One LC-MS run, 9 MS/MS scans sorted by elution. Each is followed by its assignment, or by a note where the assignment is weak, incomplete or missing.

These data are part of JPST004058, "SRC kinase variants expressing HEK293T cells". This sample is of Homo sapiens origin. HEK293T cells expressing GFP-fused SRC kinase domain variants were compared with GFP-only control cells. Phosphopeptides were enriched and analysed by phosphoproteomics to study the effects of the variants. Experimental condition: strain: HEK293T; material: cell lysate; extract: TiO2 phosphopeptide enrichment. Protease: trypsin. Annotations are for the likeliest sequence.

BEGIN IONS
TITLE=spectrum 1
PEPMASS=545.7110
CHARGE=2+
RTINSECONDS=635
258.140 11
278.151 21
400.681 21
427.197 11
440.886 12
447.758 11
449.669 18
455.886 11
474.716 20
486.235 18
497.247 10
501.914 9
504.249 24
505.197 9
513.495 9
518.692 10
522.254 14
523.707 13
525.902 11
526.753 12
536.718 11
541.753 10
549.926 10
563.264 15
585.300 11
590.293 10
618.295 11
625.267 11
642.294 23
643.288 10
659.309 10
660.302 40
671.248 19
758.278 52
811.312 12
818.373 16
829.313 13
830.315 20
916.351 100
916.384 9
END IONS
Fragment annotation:
y2 +MK	278.151
y4 +PE	504.249
y5 +S(ph)	671.248
y6 +S	758.278
y7 +A	829.313
y8 +S	916.351
y4-H2O	486.235
y6-H3PO4	660.302
y7-H2O	811.312
y8-H3PO4	818.373
y8-H2O(2+)	449.669
Assignment: SSSASS(ph)PEMK, almost certain

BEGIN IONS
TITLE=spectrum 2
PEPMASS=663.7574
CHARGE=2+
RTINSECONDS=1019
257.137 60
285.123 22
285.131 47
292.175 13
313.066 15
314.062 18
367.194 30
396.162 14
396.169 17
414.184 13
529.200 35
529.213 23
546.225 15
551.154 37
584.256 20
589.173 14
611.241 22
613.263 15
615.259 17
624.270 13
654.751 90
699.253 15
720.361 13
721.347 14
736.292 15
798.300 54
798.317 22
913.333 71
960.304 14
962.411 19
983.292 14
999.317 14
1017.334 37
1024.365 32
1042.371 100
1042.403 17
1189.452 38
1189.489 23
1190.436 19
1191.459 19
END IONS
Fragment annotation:
y3 +GYK	367.194
y6 +TSY(ph)	798.300
y7 +D	913.333
y8 +E	1042.371
y9 +F	1189.452
b2 +HF	285.131
b3 +E	414.184
b4 +D	529.200
b7 +TSY(ph)	960.304
b8 +G	1017.334
y8-H2O	1024.365
b3-H2O	396.169
b8-H2O	999.317
a2	257.137
parent-H2O(2+)	654.751
Assignment: HFEDTSY(ph)GYK, almost certain

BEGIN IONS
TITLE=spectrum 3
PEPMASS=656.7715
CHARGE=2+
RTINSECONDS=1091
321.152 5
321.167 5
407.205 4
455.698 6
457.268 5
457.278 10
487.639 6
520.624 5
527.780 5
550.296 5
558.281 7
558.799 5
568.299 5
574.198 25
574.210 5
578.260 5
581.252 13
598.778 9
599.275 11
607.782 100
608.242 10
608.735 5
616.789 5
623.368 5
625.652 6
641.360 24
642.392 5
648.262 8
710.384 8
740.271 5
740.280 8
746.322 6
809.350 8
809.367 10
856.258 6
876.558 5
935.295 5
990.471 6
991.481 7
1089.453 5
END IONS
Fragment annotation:
y4	457.278
y6 +PS	641.360
b7	856.258
y7-H3PO4	710.384
y9-H3PO4	990.471
b4-H3PO4	407.205
b5-H3PO4	574.198
b8-H2O	935.295
parent-H3PO4(2+)	607.782
parent-NH3(2+)	648.262
y9-H3PO4+i	991.481
Assignment: SHS(ph)LS(ph)PSPVNK, about even; or S(ph)HSLS(ph)PSPVNK, less likely

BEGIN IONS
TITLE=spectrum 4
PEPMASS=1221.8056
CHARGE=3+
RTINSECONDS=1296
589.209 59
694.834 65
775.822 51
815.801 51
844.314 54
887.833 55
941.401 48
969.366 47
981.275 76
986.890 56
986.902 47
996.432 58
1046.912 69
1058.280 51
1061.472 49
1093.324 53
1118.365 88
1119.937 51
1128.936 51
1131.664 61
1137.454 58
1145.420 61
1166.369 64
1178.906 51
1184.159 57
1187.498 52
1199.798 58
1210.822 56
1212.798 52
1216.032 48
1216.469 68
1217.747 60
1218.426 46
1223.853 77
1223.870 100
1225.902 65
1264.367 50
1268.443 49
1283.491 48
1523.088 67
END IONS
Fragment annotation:
y5	589.209
y14(2+)	815.801
y15(2+) +G	844.314
y16(2+) +S	887.833
y17(2+) +Y	969.366
Assignment: QGGYSQSNYNSPGSGQNYSGPPSSY(ph)QSSQGGY(ph)GR, less likely; or QGGYSQSNYNSPGSGQNYSGPPSSYQS(ph)SQGGY(ph)GR, less likely; or QGGYSQSNYNSPGSGQNYSGPPSSY(ph)QSS(ph)QGGYGR, less likely; or QGGYSQSNYNSPGSGQNYSGPPSSYQSS(ph)QGGY(ph)GR, less likely

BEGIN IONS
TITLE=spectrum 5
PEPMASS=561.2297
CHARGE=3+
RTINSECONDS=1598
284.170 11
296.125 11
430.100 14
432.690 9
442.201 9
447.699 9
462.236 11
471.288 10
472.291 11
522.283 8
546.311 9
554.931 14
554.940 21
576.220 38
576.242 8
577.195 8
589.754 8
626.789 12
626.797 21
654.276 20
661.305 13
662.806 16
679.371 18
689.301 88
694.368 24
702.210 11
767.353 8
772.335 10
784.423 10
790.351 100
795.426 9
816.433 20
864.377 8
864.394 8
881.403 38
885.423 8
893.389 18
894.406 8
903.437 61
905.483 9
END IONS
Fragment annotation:
y4	654.276
y5 +L	767.353
y6 +N	881.403
y11(2+)	626.797
b3 +DAY(ph)	430.100
b7	702.210
y6-NH3	864.377
y6-NH3(2+)	432.690
Assignment: DAY(ph)SGGAVNLY(ph)HVR, highly likely

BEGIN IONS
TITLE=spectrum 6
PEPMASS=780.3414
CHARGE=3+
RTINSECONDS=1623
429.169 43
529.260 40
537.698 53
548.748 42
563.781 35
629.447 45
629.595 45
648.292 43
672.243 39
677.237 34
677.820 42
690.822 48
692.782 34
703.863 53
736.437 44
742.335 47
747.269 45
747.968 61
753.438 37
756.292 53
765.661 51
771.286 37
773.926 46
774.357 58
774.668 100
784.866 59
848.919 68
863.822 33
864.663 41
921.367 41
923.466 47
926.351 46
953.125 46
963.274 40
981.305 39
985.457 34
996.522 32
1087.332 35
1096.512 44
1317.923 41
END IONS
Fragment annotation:
y6	753.438
y8 +NE	996.522
y11(2+) +NDE	677.820
y13(2+) +VD	784.866
y14(2+) +K	848.919
b5	771.286
b10(2+)	672.243
b14(2+)	926.351
parent-NH3(3+)	774.668
Assignment: DY(ph)HFKVDNDENEHQLSLR, highly likely

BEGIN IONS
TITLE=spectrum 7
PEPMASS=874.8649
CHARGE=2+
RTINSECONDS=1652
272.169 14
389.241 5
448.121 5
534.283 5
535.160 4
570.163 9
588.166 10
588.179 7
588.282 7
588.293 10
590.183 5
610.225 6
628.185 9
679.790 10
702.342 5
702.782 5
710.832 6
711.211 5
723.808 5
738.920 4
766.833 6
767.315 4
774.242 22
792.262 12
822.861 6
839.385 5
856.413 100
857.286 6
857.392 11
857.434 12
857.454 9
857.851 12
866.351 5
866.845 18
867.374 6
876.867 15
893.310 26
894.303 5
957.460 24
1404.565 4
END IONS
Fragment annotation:
y2 +PR	272.169
y5 +GQM	588.293
y6 +N	702.342
y8 +PG	856.413
y9 +T	957.460
y12 +Y(ph)GF	1404.565
y12(2+)	702.782
y13(2+) +Q	766.833
b4	588.166
b6 +GF	792.262
b7 +T	893.310
y8-NH3	839.385
b4-H2O	570.163
b6-H2O	774.242
parent-NH3(2+)	866.351
Assignment: ESQY(ph)GFTPGNGQMPR, almost certain

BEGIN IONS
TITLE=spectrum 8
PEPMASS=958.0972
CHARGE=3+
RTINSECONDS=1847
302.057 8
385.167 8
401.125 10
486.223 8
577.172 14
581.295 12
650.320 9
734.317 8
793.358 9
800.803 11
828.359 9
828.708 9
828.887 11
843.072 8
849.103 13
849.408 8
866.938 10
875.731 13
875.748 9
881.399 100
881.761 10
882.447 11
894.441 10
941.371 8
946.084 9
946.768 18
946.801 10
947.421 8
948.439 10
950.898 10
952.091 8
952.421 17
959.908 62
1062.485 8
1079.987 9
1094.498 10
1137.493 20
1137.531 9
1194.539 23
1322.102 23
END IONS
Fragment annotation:
y21(2+)	1137.493
y25(3+)	881.399
b4	385.167
b5 +T	486.223
y9-H2O	1094.498
b6-H2O	581.295
parent-H2O(3+)	952.091
parent-NH3(3+)	952.421
Assignment: ETPGTLSSDTNDSGVELGEESRSS(ph)PLK, about even; or ETPGTLSSDTNDSGVELGEESRS(ph)SPLK, less likely; or ETPGTLSSDTNDSGVELGEES(ph)RSSPLK, less likely

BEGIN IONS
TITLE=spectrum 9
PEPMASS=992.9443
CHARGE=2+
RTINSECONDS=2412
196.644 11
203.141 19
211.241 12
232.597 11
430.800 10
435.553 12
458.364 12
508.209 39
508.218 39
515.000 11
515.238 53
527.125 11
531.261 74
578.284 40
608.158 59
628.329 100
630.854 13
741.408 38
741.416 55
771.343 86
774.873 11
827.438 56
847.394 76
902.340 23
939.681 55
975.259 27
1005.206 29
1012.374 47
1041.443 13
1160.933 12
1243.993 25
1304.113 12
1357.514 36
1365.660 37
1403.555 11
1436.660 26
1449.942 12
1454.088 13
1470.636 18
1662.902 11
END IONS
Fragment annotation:
y4	508.209
y7 +PEL	847.394
y12	1470.636
y13(2+) +A	771.343
b5	515.238
b6 +I	628.329
b7 +I	741.416
Assignment: SEVQAIIES(ph)TPELDMDK, more likely than not; or SEVQAIIEST(ph)PELDMDK, less likely